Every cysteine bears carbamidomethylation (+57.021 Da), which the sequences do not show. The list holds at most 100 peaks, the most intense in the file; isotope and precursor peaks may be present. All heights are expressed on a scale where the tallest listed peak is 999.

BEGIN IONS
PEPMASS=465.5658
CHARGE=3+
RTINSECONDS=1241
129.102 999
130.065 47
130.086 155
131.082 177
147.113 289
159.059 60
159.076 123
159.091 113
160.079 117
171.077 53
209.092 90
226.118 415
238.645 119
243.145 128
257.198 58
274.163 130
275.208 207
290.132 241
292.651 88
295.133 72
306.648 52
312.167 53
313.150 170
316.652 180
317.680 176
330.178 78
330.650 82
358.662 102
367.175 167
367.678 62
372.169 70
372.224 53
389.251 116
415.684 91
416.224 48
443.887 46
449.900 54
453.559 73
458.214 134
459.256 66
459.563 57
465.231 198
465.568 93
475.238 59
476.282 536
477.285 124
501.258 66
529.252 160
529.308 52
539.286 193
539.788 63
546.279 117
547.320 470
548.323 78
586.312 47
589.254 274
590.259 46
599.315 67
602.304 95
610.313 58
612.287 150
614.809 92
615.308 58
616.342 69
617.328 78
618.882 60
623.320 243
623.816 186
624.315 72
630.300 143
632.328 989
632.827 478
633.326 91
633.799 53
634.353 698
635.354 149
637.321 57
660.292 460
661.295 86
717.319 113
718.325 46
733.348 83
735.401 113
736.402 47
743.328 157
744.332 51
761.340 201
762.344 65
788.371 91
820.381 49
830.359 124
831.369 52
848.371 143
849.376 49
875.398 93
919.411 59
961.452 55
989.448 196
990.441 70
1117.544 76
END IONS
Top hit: MWRDATSASNKK
Est. probability: 99%
Runners-up: none
Chemical formula: C58H95N19O19S
Precursor mass error: -1.2 ppm
Matched intensity: 73%
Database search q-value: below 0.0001
Order taken from the database: R3-D4
Assigned peaks:
y1: 147.113
y2: 275.208
y3: 389.251
y4: 476.282
y4 2+: 238.645
y5: 547.320
y5 2+: 274.163
y6: 634.353
y6 2+: 317.680
y7: 735.401
y10 2+: 539.286
y11 2+: 632.328
b4: 589.254
b4 2+: 295.133
b5: 660.292
b5 2+: 330.650
b6: 761.340
b7: 848.371
b8: 919.411
y1-H2O: 129.102
y1-NH3: 130.086
y2-H2O: 257.198
y3-NH3: 372.224
y4-NH3: 459.256
y5-H2O: 529.308
y6-H2O: 616.342
y6-NH3: 617.328
y11-H2O 2+: 623.320
b6-H2O: 743.328
b6-H2O 2+: 372.169
b7-H2O: 830.359
b7-H2O 2+: 415.684
a2: 290.132
a6: 733.348
a7: 820.381
p-H2O 3+: 459.563
p 3+: 465.568
int SA-CO: 131.082
int SA: 159.076
int NK: 243.145
int SNK-H2O: 312.167
int SNK: 330.178
int WRD: 458.214
int WRDA: 529.252
imm(W): 159.091
y4 isotope: 477.285
y10 2+ isotope: 539.788
y5 isotope: 548.323
b4 isotope: 590.259
y11-H2O 2+ isotope: 623.816
y11-H2O 2+ 2nd isotope: 624.315
y11 2+ isotope: 632.827
y11 2+ 2nd isotope: 633.326
y6 isotope: 635.354
b5 isotope: 661.295
y7 isotope: 736.402
b6-H2O isotope: 744.332
b6 isotope: 762.344
b7-H2O isotope: 831.369
b7 isotope: 849.376

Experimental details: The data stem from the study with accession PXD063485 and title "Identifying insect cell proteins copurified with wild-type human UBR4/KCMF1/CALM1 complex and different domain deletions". The sample was taken from Trichoplusia ni. Conditions of this sample: strain: High Five cells; material: purified recombinant human UBR4/KCMF1/CALM1 complex with copurified insect proteins; extract: HisTrap affinity and size-exclusion purification. enzyme=trypsin. Which instrument and fragmentation? Orbitrap Exploris 480 and HCD.